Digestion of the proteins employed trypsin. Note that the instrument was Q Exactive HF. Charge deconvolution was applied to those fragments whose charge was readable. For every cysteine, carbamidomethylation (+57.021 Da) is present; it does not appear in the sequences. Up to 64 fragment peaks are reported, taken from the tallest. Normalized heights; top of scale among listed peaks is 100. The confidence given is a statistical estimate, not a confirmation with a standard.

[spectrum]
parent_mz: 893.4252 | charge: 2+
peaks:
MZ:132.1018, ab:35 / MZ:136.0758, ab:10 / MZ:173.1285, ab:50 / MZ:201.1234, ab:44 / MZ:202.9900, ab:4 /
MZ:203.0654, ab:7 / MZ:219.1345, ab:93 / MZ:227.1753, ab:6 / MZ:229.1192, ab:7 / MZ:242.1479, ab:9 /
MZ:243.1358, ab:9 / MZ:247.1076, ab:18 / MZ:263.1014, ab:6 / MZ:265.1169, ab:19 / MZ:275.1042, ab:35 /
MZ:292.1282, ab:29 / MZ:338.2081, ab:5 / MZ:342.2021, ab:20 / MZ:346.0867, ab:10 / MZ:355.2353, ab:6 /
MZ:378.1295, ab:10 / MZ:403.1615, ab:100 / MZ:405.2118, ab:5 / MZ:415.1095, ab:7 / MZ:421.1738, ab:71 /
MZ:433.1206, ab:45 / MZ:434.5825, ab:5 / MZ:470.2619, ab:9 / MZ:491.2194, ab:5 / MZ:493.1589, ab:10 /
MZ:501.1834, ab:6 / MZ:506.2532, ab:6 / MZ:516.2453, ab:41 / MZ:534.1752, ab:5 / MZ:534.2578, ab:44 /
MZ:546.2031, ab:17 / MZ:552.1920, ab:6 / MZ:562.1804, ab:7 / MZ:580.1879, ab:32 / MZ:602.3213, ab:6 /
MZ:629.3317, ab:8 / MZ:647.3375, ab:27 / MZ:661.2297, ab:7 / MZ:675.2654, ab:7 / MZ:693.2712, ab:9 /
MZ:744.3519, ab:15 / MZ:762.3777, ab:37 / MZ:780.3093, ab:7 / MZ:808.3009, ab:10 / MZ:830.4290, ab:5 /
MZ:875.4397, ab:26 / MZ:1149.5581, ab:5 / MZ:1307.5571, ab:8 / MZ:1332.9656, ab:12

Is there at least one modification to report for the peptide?
None.

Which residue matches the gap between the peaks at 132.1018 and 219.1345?
The gap equals 87.0327 and corresponds to serine (S), which has a residue mass of 87.0320.

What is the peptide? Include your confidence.
EYQLLDISDDDFLSL
Reliability: 99%

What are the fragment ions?
y1 = 132.1018; y2 = 219.1345; b3 = 421.1738; b4 = 534.2578; b5 = 647.3375; b6 = 762.3777; b7 = 875.4397; b11 = 1307.5571; y2-H2O = 201.1234; b2-H2O = 275.1042; b3-H2O = 403.1615; b4-H2O = 516.2453; b5-H2O = 629.3317; b6-H2O = 744.3519; a2 = 265.1169; internal SD = 203.0654; internal LL = 227.1753; internal LD = 229.1192; internal QL = 242.1479; internal DF = 263.1014; internal YQ = 292.1282; internal LLD = 342.2021; internal DDD = 346.0867; internal QLL = 355.2353; internal DDF = 378.1295; internal YQL = 405.2118; internal SDDD = 433.1206; internal QLLD = 470.2619; internal DDDF = 493.1589; immonium Y = 136.0758

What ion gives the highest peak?
m/z 403.1615 is identified as b3-H2O, representing the first 3 residues (EYQ), charge 1+ after loss of water.

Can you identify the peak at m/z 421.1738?
m/z 421.1738 = b3; the first 3 residues (EYQ), charge 1+.

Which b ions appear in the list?
b3, b4, b5, b6, b7 and b11.